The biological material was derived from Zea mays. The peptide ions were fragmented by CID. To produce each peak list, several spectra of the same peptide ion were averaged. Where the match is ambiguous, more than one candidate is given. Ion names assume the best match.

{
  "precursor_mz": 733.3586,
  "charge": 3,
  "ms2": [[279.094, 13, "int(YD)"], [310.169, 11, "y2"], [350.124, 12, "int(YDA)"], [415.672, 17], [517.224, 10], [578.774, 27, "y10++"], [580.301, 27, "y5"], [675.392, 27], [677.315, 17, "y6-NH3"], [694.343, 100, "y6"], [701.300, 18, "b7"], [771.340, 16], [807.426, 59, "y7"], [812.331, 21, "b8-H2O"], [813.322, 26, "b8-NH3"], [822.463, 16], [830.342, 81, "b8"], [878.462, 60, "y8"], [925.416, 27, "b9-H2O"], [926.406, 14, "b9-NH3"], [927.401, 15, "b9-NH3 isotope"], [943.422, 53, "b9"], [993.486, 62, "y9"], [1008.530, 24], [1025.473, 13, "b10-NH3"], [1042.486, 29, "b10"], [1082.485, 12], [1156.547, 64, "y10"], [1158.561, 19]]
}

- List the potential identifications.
  1) ASIDEANELVYDAINNGVYK: very high

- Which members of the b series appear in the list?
  b7, b8, b9 and b10.

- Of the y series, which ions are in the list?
  y2, y5, y6, y7, y8, y9 and y10.

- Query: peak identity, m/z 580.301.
  You are looking at y5 at m/z 580.301, which corresponds to the last 5 residues (NGVYK), charge 1+.

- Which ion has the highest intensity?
  m/z 694.343: y6, the last 6 residues (NNGVYK), charge 1+.